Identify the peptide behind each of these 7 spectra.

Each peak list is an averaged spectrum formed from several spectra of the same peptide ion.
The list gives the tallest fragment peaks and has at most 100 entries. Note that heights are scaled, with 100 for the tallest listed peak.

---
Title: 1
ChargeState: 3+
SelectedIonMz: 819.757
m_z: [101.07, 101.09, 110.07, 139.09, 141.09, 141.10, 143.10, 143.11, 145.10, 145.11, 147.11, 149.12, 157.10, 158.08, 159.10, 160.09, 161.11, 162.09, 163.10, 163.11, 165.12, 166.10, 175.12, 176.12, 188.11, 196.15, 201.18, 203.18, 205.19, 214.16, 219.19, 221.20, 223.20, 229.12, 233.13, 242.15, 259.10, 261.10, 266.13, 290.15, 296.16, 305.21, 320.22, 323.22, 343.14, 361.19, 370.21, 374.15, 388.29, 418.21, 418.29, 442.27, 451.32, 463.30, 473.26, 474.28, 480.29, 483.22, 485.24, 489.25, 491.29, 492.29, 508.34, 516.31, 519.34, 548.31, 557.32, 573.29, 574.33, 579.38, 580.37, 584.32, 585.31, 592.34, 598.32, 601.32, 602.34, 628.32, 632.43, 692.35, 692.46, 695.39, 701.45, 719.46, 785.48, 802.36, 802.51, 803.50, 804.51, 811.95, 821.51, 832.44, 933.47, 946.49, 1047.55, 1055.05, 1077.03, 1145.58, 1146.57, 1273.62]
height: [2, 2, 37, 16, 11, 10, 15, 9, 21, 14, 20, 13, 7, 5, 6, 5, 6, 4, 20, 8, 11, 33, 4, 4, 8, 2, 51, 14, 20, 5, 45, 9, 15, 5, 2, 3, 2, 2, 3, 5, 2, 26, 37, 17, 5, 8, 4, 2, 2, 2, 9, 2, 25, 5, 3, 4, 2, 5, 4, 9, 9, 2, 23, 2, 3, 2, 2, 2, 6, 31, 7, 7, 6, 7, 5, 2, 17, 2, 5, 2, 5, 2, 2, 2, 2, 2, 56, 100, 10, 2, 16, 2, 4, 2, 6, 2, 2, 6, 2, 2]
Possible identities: {"(itraq8)-WTPMNLHQAQNHDEK(itraq8)": "90%"}
Matched intensity: 15% | Cleavages seen: 11 of 14
Peaks accounted for: 110.07 immonium H, 305.21 cleaved tag, 451.32 y1, 491.29 b1, 580.37 y2, 592.34 b2, 1047.55 b6, 1145.58 y7, 574.33 b2-18, 463.30 a1, 933.47 y13(2+), 695.39 y3, 101.07 immonium Q, 946.49 y5, 628.32 y8-18(2+), 692.35 b9(2+), 832.44 y4, 573.29 y7(2+), 492.29 b1 13C, 1273.62 y8

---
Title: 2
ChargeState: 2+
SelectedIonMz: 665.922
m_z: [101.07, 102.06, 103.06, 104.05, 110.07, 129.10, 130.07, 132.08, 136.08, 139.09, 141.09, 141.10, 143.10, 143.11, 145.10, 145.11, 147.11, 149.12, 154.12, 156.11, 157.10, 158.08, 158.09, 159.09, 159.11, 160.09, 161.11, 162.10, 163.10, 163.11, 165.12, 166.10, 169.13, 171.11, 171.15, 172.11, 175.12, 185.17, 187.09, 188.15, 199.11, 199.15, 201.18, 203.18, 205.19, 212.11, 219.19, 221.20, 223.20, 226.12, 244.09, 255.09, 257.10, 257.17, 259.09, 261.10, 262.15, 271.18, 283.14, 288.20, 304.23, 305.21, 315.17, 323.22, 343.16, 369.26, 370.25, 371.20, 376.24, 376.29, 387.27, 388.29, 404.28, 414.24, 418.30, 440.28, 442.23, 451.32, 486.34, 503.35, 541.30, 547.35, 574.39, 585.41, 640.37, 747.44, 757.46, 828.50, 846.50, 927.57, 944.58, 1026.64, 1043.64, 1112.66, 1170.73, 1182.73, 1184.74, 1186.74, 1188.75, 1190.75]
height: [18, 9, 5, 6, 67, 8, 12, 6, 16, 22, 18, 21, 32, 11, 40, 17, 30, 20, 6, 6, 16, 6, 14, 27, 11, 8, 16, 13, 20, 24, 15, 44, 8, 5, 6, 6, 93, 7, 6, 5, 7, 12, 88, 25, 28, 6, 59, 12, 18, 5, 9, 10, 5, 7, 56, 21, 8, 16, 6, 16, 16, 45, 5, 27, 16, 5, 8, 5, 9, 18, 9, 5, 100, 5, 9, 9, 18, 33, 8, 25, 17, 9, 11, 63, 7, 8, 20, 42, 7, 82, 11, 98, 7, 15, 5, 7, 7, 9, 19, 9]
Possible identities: {"(itraq8)-VVAGDVVVIR": "99%"}
Matched intensity: 32% | Cleavages seen: 8 of 9
Peaks accounted for: 404.28 b1, 175.12 y1, 927.57 y9, 585.41 y5, 305.21 cleaved tag, 828.50 y8, 503.35 b2, 757.46 y7, 376.29 a1, 343.16 internal-VAGD, 271.18 y2-17, 288.20 y2, 158.09 y1-17, 574.39 b3, 944.58 b7, 387.27 y3, 244.09 internal-AGD, 370.25 y3-17, 486.34 y4, 1043.64 b8, 369.26 y3-18, 371.20 internal-GDVV

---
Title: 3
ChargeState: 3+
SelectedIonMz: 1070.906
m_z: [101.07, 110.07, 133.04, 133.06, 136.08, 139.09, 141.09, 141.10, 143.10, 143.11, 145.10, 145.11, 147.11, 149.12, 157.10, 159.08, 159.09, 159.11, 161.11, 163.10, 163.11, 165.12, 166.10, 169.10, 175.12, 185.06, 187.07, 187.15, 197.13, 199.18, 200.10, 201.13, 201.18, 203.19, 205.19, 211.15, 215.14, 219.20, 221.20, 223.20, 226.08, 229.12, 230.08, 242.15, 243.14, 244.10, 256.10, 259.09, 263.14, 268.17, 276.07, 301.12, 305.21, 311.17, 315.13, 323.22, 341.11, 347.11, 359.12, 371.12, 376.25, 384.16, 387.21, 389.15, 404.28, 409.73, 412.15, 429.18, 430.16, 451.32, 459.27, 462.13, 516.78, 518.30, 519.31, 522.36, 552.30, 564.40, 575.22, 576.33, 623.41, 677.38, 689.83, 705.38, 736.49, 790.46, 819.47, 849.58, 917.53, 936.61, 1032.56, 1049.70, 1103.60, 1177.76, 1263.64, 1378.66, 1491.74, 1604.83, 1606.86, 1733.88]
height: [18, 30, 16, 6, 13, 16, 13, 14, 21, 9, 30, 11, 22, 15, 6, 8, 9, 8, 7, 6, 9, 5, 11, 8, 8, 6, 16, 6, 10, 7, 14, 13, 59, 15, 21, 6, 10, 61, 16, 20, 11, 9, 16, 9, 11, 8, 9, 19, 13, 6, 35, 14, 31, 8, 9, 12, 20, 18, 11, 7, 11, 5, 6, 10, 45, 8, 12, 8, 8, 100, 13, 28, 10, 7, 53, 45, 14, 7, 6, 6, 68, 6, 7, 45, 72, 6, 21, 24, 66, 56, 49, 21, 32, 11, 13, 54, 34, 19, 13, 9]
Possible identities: {"(itraq8)-VN(deam)GELVDAC(cam)DLIENDAQLSIITAK(itraq8)": "99%"}
Matched intensity: 63% | Cleavages seen: 20 of 23
Peaks accounted for: 451.32 y1, 736.49 y4, 623.41 y3, 917.53 b6, 936.61 y6, 1378.66 b10, 519.31 b2, 1032.56 b7, 404.28 b1, 522.36 y2, 705.38 b4, 276.07 internal-C(cam)D, 1491.74 b11, 1103.60 b8, 305.21 cleaved tag, 462.13 internal-DAC(cam)D, 849.58 y5, 1049.70 y7, 341.11 internal-END-18, 1604.83 b12, 101.07 immonium Q, 347.11 internal-DAC(cam), 187.07 internal-GE, 230.08 internal-ND, 133.04 immonium C(cam), 200.10 internal-AQ, 301.12 internal-NDA, 201.13 internal-LS, 1263.64 b9, 1177.76 y8, 226.08 internal-EN-18, 359.12 internal-END, 243.14 internal-EL, 197.13 internal-IT-18, 215.14 internal-IT, 389.15 internal-C(cam)DL, 229.12 internal-DL, 242.15 internal-QL, 315.13 internal-DAQ, 1733.88 b13, 244.10 internal-EN, 429.18 internal-NDAQ, 159.08 internal-GE-28, 430.16 internal-ENDA, 187.15 internal-IT-28, 677.38 a4, 576.33 b3

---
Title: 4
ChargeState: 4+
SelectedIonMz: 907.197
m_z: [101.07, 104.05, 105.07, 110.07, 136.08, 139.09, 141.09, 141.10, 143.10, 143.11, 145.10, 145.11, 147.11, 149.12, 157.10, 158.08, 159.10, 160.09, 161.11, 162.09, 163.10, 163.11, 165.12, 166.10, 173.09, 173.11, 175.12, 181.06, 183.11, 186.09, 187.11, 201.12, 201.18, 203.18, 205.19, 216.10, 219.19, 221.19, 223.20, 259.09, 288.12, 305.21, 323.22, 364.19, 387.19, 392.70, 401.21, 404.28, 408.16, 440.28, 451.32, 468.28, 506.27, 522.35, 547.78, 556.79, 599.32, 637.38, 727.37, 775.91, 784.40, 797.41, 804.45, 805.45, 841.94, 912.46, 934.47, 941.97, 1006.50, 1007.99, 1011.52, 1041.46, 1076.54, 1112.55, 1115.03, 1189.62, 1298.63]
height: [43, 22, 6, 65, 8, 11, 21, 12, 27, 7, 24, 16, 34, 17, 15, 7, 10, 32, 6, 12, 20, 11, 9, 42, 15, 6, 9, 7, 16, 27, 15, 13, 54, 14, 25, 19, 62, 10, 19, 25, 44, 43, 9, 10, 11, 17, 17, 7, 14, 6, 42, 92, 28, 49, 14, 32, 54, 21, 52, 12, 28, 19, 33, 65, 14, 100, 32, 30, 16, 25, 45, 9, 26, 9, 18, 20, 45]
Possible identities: {"(itraq8)-YMQGQVTADVSQMAEDQHLLAAHC(cam)DAK(itraq8)": "99%"}
Matched intensity: 56% | Cleavages seen: 18 of 26
Peaks accounted for: 912.46 b5, 468.28 b1, 110.07 immonium H, 599.32 b2, 727.37 b3, 522.35 y2, 1298.63 b9, 1011.52 b6, 288.12 internal-TAD, 101.07 immonium Q, 305.21 cleaved tag, 451.32 y1, 934.47 y5, 941.97 y14(2+), 784.40 b4, 186.09 internal-QG, 1076.54 y7, 145.10 internal-TA-28, 104.05 immonium M, 637.38 y3, 1189.62 y8, 216.10 internal-SQ, 797.41 y4, 1115.03 y17(2+), 183.11 internal-VT-18, 187.11 internal-VS, 173.09 internal-TA, 841.94 y12(2+), 201.12 internal-VT, 775.91 y11-17(2+), 387.19 internal-VTAD, 1112.55 b7, 136.08 immonium Y, 440.28 a1

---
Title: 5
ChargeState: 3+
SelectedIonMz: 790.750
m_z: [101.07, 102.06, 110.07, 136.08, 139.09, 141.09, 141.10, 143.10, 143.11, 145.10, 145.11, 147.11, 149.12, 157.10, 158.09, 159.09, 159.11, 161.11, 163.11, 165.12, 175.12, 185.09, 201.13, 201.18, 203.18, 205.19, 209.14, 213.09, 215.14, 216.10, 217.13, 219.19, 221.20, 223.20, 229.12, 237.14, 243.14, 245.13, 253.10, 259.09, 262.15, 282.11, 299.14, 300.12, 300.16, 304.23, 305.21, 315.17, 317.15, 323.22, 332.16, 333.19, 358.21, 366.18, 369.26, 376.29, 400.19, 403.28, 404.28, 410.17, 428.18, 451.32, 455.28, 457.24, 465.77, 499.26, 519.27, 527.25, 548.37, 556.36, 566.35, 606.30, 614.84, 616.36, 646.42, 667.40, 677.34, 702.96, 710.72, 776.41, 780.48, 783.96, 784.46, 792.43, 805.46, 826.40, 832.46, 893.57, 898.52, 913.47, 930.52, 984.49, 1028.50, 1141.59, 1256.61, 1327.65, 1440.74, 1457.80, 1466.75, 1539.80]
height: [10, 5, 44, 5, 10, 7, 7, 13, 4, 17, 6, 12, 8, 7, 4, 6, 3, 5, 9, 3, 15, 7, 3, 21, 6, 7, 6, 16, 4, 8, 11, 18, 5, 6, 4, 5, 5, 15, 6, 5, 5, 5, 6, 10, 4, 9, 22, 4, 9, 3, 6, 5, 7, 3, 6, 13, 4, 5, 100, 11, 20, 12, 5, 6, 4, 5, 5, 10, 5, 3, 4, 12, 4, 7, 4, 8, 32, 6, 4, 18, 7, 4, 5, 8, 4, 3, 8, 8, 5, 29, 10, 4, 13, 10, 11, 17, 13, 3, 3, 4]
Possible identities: {"(itraq8)-VPDSQVLADLDHVASWASR": "99%"}
Matched intensity: 57% | Cleavages seen: 16 of 18
Peaks accounted for: 404.28 b1, 110.07 immonium H, 677.34 y6, 913.47 y8, 305.21 cleaved tag, 428.18 internal-PDSQ, 776.41 y7, 1327.65 y12, 213.09 internal-PD, 245.13 y2-17, 175.12 y1, 1440.74 y13, 376.29 a1, 1028.50 y9, 606.30 y5, 1256.61 y11, 527.25 internal-PDSQV, 930.52 b6, 1141.59 y10, 300.12 internal-PDS, 101.07 immonium Q, 216.10 internal-SQ, 185.09 internal-PD-28, 616.36 b3, 159.09 immonium W, 209.14 internal-HV-28, 253.10 internal-DH, 457.24 y8(2+), 333.19 y3, 262.15 y2, 519.27 y4, 237.14 internal-HV, 282.11 internal-PDS-18, 315.17 internal-SQV, 158.09 y1-17, 229.12 internal-DL, 300.16 internal-LAD, 1539.80 y14, 366.18 internal-LDH, 1457.80 b11, 201.13 internal-DL-28

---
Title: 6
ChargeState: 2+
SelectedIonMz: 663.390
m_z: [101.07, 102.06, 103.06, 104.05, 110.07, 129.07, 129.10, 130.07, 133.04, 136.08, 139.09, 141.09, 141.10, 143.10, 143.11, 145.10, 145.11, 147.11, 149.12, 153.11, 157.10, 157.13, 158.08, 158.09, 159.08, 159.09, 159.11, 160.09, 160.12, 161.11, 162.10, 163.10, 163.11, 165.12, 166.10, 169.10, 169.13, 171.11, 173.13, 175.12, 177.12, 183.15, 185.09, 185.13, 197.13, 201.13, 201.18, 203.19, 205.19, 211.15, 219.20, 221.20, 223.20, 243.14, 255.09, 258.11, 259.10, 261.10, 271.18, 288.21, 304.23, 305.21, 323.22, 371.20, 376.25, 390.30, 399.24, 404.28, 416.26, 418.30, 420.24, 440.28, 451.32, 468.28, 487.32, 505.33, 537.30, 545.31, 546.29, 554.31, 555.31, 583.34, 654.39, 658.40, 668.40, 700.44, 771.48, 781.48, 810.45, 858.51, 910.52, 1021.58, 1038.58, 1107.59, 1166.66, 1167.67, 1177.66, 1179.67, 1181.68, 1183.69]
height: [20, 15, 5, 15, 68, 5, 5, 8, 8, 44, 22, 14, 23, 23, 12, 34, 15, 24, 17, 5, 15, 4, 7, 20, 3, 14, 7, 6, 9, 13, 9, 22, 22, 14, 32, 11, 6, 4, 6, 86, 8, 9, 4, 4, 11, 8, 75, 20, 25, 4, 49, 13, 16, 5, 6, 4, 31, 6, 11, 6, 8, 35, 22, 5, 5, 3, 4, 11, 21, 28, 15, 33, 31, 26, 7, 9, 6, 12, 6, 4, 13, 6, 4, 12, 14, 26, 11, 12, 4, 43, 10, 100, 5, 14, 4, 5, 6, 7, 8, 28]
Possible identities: {"(itraq8)-YSLLEQLR": "99%"}
Matched intensity: 35% | Cleavages seen: 7 of 7
Peaks accounted for: 1021.58 b6-17, 175.12 y1, 136.08 immonium Y, 858.51 y7, 305.21 cleaved tag, 440.28 a1, 468.28 b1, 416.26 y3, 158.09 y1-17, 101.07 immonium Q, 102.06 immonium E, 668.40 b3, 555.31 b2, 658.40 y5, 545.31 y4, 781.48 b4, 271.18 y2-17, 771.48 y6, 910.52 b5, 288.21 y2, 537.30 b2-18, 371.20 internal-LEQ, 1038.58 b6, 399.24 y3-17, 654.39 p-18(2+)

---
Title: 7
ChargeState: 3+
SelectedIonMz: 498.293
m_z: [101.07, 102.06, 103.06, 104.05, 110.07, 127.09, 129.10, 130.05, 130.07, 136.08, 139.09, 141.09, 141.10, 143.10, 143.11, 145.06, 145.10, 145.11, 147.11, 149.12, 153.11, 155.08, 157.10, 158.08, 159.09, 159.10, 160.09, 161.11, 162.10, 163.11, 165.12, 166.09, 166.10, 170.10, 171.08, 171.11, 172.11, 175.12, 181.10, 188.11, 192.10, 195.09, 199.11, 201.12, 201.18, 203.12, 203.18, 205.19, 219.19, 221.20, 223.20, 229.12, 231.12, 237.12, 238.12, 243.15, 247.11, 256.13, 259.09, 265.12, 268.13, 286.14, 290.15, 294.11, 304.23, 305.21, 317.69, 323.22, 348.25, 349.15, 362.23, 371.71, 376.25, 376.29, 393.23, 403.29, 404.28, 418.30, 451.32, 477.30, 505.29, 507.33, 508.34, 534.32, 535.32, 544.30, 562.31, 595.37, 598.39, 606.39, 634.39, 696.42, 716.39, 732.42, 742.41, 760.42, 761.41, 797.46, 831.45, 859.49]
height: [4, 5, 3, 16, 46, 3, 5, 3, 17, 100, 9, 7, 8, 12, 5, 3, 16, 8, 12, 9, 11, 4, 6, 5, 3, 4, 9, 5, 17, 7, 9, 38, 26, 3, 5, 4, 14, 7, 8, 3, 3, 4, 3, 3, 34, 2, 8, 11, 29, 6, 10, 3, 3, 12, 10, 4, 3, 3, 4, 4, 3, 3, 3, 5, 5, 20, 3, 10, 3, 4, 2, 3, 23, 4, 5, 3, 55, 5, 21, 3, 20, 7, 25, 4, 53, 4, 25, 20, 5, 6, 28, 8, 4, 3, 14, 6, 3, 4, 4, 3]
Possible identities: {"(itraq8)-VMVYTSGK(itraq8)": "99%"}
Matched intensity: 35% | Cleavages seen: 7 of 7
Peaks accounted for: 136.08 immonium Y, 404.28 b1, 535.32 b2, 634.39 b3, 508.34 y2, 451.32 y1, 305.21 cleaved tag, 595.37 y3, 104.05 immonium M, 696.42 y4, 507.33 a2, 606.39 a3, 797.46 b4, 376.29 a1, 859.49 y5

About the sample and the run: Material from Escherichia coli was analysed. Fragmentation = HCD.